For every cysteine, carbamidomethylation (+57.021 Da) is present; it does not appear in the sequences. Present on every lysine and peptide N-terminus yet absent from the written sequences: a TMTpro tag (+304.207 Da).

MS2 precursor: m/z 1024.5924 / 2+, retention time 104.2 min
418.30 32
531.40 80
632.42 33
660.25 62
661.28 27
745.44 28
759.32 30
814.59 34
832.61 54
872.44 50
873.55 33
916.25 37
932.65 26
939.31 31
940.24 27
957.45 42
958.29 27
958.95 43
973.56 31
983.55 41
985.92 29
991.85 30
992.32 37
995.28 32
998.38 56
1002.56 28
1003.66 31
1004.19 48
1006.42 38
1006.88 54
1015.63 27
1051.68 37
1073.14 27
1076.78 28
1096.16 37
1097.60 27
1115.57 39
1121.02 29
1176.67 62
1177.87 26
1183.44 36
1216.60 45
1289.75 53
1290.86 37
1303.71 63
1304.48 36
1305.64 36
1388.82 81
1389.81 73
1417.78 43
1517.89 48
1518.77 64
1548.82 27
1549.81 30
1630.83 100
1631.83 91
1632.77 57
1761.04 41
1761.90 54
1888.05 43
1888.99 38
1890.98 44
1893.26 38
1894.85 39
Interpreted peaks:
| m/z | ion |
|---|---|
| 418.30 | b1 |
| 531.40 | b2 |
| 632.42 | b3 |
| 660.25 | y5 |
| 661.28 | y5 iso1 |
| 745.44 | b4 |
| 759.32 | y6 |
| 814.59 | b5-18 |
| 832.61 | b5 |
| 872.44 | y7 |
| 873.55 | y7 iso1 |
| 1002.56 | b7-18 |
| 1015.63 | p-18^2 |
| 1097.60 | y10-18 |
| 1115.57 | y10 |
| 1176.67 | b9 |
| 1216.60 | y11 |
| 1289.75 | b10 |
| 1290.86 | b10 iso1 |
| 1303.71 | y12 |
| 1388.82 | b11 |
| 1389.81 | b11 iso1 |
| 1517.89 | y14 |
| 1548.82 | b12 |
| 1549.81 | b12 iso1 |
| 1630.83 | y15 |
| 1631.83 | y15 iso1 |
| 1761.04 | b14 |
| 1761.90 | b14 iso1 |
Candidate sequences:
- ILTLSTSGVLVCPDLR, high, 99%
Calculated mass: 2047.1672 Da | Precursor error: +1.5 ppm | Bonds covered: 11 of 15 | Precursor neutral mass: 2047.170 Da

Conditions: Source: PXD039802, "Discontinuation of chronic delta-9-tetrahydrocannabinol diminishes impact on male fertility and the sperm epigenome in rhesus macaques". Derived from Macaca mulatta. The sample: run type: fraction series; material: seminal fluid; mixed conditions: pre-THC, moderate THC, heavy THC and post-discontinuation samples plus pooled reference. Proteins were cut into peptides with trypsin. Measurements were performed with Orbitrap Fusion as the instrument. The fragment scans are low resolution (about ±0.5 m/z).